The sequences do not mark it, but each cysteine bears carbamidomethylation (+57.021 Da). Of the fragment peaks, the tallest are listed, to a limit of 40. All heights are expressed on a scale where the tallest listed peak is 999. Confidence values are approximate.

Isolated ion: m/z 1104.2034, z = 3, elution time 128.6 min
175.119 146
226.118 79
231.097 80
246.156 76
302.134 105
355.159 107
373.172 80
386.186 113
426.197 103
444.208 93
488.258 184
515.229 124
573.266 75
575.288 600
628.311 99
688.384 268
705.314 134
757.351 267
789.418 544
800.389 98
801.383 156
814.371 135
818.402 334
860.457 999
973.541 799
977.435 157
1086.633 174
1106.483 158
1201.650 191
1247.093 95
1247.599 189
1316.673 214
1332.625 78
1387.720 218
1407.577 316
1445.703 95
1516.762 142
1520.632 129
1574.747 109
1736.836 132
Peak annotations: 175.119 (y1), 226.118 (b3-H2O), 231.097 (internal-TE), 246.156 (y2), 302.134 (internal-ATE), 355.159 (b4-H2O), 373.172 (b4), 386.186 (internal-PCK), 426.197 (b5-H2O), 444.208 (b5), 488.258 (y4), 515.229 (internal-PCKE), 573.266 (b6-H2O), 575.288 (y5), 628.311 (internal-PCKEL), 705.314 (b7), 757.351 (internal-PCKELE), 789.418 (y7), 800.389 (b8-H2O), 801.383 (b8-NH3), 818.402 (b8), 860.457 (y8), 973.541 (y9), 1086.633 (y10), 1201.650 (y11), 1247.093 (y22++), 1247.599 (y22++ 13C), 1316.673 (y12), 1332.625 (b12), 1387.720 (y13), 1445.703 (b13), 1516.762 (y14), 1574.747 (b14), 1736.836 (y16)
Call: AATEAFNIPCKELEGYEADDIIATLSNQAR (0.99)
Modifications: only the fixed ones; Mass error: +1.8 ppm; Intensity explained: 86%; Bonds covered: 19 of 29; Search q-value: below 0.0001; From protein: DNA polymerase I (polA, Q5LLS7); Organism: Ruegeria pomeroyi; Neutral mass: 3309.588 Da; Order not shown by the fragments: A1-E4, F6-N7, P9-E12, G15-Y16, T24-L25, N27-Q28

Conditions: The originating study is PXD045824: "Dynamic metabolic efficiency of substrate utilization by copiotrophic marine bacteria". Species in the dataset: Alteromonas macleodii and Ruegeria pomeroyi DSS-3. The sample: strain: DSS-3; material: cells; medium: glucose + acetate. Enzyme used for proteolysis: trypsin. Data were collected on Orbitrap Fusion.